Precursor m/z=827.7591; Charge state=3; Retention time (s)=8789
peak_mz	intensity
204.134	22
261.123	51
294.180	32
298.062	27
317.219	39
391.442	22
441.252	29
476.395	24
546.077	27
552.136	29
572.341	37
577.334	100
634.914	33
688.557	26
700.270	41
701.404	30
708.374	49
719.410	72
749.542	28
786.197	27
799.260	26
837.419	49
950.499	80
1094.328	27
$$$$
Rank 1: FPLTFIPEANC[Carbamidomethyl]QILEMPYIGK, high
Calculated monoisotopic mass: 2480.2484 Da | Explained intensity: 64% | Bond coverage: 7 of 20 | Organism: Sparus aurata | Observed mass: 2480.255 Da
Assignments: y2+ 204.13 | internal-PY 261.12 | y3+ 317.22 | b4-H2O+ 441.25 | internal-PLTFI 572.34 | y5+ 577.33 | internal-PEANC[Carbamidomethyl]Q 700.27 | b6-H2O+ 701.40 | y6+ 708.37 | b6+ 719.41 | y7+ 837.42 | y8+ 950.50

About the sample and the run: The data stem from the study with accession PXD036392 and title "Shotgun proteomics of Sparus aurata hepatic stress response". The sample comes from Sparus aurata. Recorded for this sample: material: liver; trial: net handling; time: 45 days. Peptides were generated by digestion with trypsin. The measurements were made on Q Exactive.